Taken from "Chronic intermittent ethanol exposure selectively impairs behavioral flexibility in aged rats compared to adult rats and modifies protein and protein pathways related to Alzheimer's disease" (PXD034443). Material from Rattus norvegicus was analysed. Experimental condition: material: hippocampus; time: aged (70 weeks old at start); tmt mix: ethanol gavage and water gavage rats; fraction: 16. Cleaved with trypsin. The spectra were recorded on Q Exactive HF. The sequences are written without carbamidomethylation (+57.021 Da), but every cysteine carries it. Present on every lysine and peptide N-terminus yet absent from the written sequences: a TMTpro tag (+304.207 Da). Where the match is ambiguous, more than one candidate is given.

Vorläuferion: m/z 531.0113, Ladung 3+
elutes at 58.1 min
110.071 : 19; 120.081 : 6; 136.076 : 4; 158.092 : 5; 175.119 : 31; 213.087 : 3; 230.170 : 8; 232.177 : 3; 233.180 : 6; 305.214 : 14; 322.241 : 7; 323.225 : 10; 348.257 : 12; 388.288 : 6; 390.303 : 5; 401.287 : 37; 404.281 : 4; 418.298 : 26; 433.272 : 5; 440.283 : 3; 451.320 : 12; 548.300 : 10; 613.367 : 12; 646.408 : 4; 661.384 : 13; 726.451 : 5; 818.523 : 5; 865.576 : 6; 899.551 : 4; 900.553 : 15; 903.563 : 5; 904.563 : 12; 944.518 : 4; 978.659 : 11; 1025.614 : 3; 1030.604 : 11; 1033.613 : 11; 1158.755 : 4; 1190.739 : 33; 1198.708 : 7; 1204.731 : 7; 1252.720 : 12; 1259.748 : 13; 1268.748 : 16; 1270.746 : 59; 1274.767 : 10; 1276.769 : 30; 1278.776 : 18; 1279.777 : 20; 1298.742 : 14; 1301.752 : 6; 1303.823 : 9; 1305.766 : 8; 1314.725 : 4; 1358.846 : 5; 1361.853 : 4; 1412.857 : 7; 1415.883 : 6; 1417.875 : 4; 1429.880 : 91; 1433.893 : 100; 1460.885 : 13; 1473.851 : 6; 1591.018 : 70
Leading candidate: QKLPDLLR
Est. probability: 0.99
Next best: none
Elemental formula: C60[13C]14H129N15[15N]4O18
Calculated monoisotopic mass: 1590.0114 Da
Error: +0.4 ppm
Explained intensity: 26%
Backbone bonds with an ion: 6 of 7
Residues the ladder does not order: P4-D5
Peak annotations:
175.12  y1
401.29  y3
613.37  y5
726.45  y6
1158.76  y7
433.27  b1
865.58  b2
978.66  b3
1190.74  b5
1303.82  b6
158.09  y1-NH3
1591.02  parent
305.21  intact tag